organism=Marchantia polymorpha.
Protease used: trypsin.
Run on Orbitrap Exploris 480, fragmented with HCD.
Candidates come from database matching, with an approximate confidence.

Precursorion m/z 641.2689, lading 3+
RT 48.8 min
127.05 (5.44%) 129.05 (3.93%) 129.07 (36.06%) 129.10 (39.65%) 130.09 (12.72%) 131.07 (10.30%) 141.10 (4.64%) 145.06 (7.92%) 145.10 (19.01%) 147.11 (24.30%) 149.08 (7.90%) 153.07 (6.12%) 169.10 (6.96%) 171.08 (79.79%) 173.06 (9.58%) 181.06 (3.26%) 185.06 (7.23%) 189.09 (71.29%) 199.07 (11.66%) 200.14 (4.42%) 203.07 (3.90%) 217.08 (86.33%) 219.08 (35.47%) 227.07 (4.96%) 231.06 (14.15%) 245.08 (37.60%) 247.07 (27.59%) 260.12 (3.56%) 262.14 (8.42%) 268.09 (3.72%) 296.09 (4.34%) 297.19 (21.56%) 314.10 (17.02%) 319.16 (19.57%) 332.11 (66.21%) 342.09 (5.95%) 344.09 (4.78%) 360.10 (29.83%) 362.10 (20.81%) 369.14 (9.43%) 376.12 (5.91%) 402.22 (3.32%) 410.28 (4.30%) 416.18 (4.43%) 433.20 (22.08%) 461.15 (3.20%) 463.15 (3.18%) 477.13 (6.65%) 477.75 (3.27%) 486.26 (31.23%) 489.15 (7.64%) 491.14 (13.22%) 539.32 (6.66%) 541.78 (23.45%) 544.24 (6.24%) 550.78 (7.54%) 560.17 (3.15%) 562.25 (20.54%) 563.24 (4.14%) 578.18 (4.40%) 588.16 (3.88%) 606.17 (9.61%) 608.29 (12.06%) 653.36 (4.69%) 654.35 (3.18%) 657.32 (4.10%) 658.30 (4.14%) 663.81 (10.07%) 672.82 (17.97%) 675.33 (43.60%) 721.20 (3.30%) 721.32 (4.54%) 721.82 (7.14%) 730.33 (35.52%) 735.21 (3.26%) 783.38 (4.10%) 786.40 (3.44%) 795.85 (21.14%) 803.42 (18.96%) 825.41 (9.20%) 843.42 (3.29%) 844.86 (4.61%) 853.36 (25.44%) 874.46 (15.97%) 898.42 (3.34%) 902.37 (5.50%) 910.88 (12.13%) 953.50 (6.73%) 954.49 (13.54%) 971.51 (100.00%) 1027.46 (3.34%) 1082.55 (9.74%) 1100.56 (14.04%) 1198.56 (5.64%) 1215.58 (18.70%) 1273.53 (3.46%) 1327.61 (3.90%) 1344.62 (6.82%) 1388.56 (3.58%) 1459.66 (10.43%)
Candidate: TDDMDEDEPAKLENGDK
Conf.: 99%
Runners-up: nothing close
Elemental formula: C76H120N20O36S
Calculated mass: 1920.7895 Da
Precursor mass error: -2.4 ppm
Source protein: Nucleolar protein 56 (AXG93_2415s1090, A0A176VUP9)
Location: 480-496
Taxon: Marchantia polymorpha
Order not shown by the fragments: none
Fragment assignments: y1-H2O at 129.10; y1-NH3 at 130.09; int. PA-CO at 141.10; int. GD-CO at 145.06; y1 at 147.11; int. PA at 169.10; int. GD at 173.06; a2 at 189.09; b2-H2O at 199.07; int. AK at 200.14; int. DD-CO at 203.07; b2 at 217.08; int. DM-CO at 219.08; int. DE-H2O at 227.07; int. DD at 231.06; int. DE at 245.08; int. DM at 247.07; y2 at 262.14; int. PAK at 297.19; b3-H2O at 314.10; y3 at 319.16; b3 at 332.11; int. DED-H2O at 342.09; int. DED at 360.10; int. DDM at 362.10; int. MDE at 376.12; y7++ at 402.22; int. PAKL at 410.28; y4-NH3 at 416.18; y4 at 433.20; b4 at 463.15; int. DDMD at 477.13; y9-NH3++ at 477.75; y9++ at 486.26; int. DEDE at 489.15; int. DMDE at 491.14; int. PAKLE at 539.32; y10-H2O++ at 541.78; y5-H2O at 544.24; y10++ at 550.78; b5-H2O at 560.17; y5 at 562.25; b5 at 578.18; y11++ at 608.29; int. PAKLEN at 653.36; y6-H2O at 657.32; y6-NH3 at 658.30; y12-H2O++ at 663.81; y12++ at 672.82; y6 at 675.33; y13-H2O++ at 721.32; y13-NH3++ at 721.82; y13++ at 730.33; y7-NH3 at 786.40; y14++ at 795.85; y7 at 803.42; y15-NH3++ at 844.86; y15++ at 853.36; y8 at 874.46; y16-NH3++ at 902.37; y16++ at 910.88; y9-H2O at 953.50; y9-NH3 at 954.49; y9 at 971.51; y10-H2O at 1082.55; y10 at 1100.56; y11-NH3 at 1198.56; y11 at 1215.58; y12-NH3 at 1327.61; y12 at 1344.62; y13 at 1459.66